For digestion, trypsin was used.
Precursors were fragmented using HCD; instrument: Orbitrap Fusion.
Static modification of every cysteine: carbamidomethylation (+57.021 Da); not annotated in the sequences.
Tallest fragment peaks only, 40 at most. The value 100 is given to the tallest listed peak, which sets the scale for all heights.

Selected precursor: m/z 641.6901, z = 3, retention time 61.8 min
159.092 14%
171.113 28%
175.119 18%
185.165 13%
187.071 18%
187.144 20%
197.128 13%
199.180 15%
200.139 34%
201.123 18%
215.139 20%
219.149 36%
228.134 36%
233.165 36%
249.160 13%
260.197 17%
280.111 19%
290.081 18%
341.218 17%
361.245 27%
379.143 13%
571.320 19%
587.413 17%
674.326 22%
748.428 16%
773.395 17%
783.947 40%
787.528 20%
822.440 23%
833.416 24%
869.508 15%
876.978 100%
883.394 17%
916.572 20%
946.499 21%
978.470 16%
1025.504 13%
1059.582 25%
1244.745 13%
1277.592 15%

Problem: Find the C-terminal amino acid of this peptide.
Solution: K (lysine).

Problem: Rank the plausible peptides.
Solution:
1. GLGEAGGHSQIESILITIK - 0.99

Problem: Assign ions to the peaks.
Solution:
* 876.98 = y17++
* 783.95 = y15++
* 228.13 = b3+
* 200.14 = a3+
* 171.11 = b2+
* 361.25 = y3+
* 187.14 = internal-IT-CO
* 916.57 = y8+
* 215.14 = internal-IT
* 787.53 = y7+
* 187.07 = internal-GE
* 201.12 = internal-SI
* 773.40 = b16-NH3++
* 260.20 = y2+
* 587.41 = y5+
* 748.43 = y14++
* 197.13 = internal-IT-H2O
* 1244.75 = y11+

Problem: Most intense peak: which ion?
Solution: Ion: y17++. m/z: 876.978. Corresponds to the last 17 residues (GEAGGHSQIESILITIK), charge 2+.

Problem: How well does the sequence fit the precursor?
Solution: Calculation gives m/z 641.6897, hence an error of +0.6 ppm.

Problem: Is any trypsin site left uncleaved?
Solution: Missed cleavages: none.

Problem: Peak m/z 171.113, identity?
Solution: The peak at m/z 171.113 is assigned to b2+, which represents the first 2 residues (GL), charge 1+.